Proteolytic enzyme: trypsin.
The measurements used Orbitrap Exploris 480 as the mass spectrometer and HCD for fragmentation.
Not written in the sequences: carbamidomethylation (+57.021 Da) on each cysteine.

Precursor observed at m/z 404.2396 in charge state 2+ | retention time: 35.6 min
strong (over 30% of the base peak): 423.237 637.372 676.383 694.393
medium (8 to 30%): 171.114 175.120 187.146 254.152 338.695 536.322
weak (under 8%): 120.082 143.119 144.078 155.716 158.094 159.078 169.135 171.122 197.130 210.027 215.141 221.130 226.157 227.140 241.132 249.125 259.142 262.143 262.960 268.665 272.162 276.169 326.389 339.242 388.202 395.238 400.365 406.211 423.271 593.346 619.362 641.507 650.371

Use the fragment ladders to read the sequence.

The precursor at m/z 404.2396, charge 2+, has a neutral mass of 806.465 Da.

The y series goes from the C-terminus, and its starting value is water plus a proton (19.018):
y1 175.120: +156.102 = R
y2 276.169: +101.049 = T
y3 423.237: +147.068 = F
y4 536.322: +113.085 = L/I
y5 637.372: +101.050 = T
y6 694.393: +57.021 = G
Mass difference, last y ion to MH+: 113.08 = L/I

In the b series, reading runs from the N-terminus and begins at a proton (1.007):
b2 171.114: +170.107 = a gap that could be A + V, or G + L/I
b3 272.162: +101.048 = T

Match: IGTIFTR, calculated mass 806.465 Da. The masses do not tell L from I, so that choice is not read from the ladders.

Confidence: 0.99
Fragment annotation: 120.08: immonium F | 143.12: a2 | 158.09: y1-NH3 | 159.08: int(GT) | 171.11: b2 | 175.12: y1 | 187.15: int(TI-CO) | 197.13: int(TI-H2O) | 215.14: int(TI) | 221.13: int(FT-CO) | 249.13: int(FT) | 254.15: b3-H2O | 259.14: y2-NH3 | 268.67: y4++ | 272.16: b3 | 276.17: y2 | 338.70: y6-H2O++ | 395.24: prec-H2O++ | 406.21: y3-NH3 | 423.24: y3 | 536.32: y4 | 619.36: y5-H2O | 637.37: y5 | 676.38: y6-H2O | 694.39: y6